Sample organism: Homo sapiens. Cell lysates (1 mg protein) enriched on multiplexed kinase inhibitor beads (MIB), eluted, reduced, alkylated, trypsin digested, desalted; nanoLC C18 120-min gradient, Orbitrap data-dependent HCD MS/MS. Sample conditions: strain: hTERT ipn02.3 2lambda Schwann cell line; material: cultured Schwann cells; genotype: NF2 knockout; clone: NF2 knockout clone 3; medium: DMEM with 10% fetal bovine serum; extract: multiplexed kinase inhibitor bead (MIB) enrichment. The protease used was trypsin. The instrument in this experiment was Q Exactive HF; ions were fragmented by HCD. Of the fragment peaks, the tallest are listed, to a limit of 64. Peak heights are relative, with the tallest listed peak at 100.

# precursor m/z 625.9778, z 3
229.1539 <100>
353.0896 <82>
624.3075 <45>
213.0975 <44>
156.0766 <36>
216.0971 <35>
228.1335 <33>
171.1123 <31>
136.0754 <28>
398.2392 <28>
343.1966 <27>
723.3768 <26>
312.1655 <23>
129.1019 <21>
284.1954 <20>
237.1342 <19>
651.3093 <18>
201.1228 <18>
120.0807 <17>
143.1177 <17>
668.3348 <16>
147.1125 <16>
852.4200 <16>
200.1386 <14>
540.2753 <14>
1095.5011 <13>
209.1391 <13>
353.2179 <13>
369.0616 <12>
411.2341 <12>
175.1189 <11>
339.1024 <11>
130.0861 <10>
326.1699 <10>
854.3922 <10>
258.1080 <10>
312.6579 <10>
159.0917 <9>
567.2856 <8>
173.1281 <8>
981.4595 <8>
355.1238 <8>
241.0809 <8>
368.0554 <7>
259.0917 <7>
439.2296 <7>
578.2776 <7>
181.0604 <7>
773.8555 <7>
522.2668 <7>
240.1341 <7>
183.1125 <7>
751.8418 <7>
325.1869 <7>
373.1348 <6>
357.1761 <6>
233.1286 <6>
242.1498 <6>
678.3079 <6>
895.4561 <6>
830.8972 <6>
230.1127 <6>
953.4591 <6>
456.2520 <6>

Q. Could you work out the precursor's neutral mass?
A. Evaluating 3 × (m/z − 1.00728) gives 1874.912 Da.

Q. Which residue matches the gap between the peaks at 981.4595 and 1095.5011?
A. They sit 114.0416 apart, and that matches asparagine (N) (residue mass 114.0429).

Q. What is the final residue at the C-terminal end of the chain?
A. Histidine, H.

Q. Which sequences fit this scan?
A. HVTTQGVEENIQEVVGH
Match confidence: 99%
Other possibilities: none found

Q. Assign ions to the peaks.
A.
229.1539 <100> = unassigned
353.0896 <82> = unassigned
624.3075 <45> = b6
213.0975 <44> = y2
156.0766 <36> = y1
216.0971 <35> = unassigned
228.1335 <33> = unassigned
171.1123 <31> = unassigned
136.0754 <28> = unassigned
398.2392 <28> = unassigned
343.1966 <27> = unassigned
723.3768 <26> = b7
312.1655 <23> = y3
129.1019 <21> = unassigned
284.1954 <20> = unassigned
237.1342 <19> = b2
651.3093 <18> = y6-NH3
201.1228 <18> = unassigned
120.0807 <17> = unassigned
143.1177 <17> = unassigned
668.3348 <16> = y6
147.1125 <16> = unassigned
852.4200 <16> = b8
200.1386 <14> = unassigned
540.2753 <14> = y5
1095.5011 <13> = b10
209.1391 <13> = a2
353.2179 <13> = unassigned
369.0616 <12> = unassigned
411.2341 <12> = y4
175.1189 <11> = unassigned
339.1024 <11> = unassigned
130.0861 <10> = unassigned
326.1699 <10> = unassigned
854.3922 <10> = unassigned
258.1080 <10> = unassigned
312.6579 <10> = b6^2
159.0917 <9> = unassigned
567.2856 <8> = b5
173.1281 <8> = unassigned
981.4595 <8> = b9
355.1238 <8> = int(EEN-H2O)
241.0809 <8> = unassigned
368.0554 <7> = unassigned
259.0917 <7> = unassigned
439.2296 <7> = b4
578.2776 <7> = unassigned
181.0604 <7> = unassigned
773.8555 <7> = unassigned
522.2668 <7> = y5-H2O
240.1341 <7> = unassigned
183.1125 <7> = unassigned
751.8418 <7> = unassigned
325.1869 <7> = unassigned
373.1348 <6> = int(EEN)
357.1761 <6> = int(ENI)
233.1286 <6> = unassigned
242.1498 <6> = unassigned
678.3079 <6> = unassigned
895.4561 <6> = y8
830.8972 <6> = unassigned
230.1127 <6> = unassigned
953.4591 <6> = a9
456.2520 <6> = unassigned

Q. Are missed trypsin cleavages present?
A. The peptide contains none.

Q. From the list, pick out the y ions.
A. y1, y2, y3, y4, y5, y6 and y8.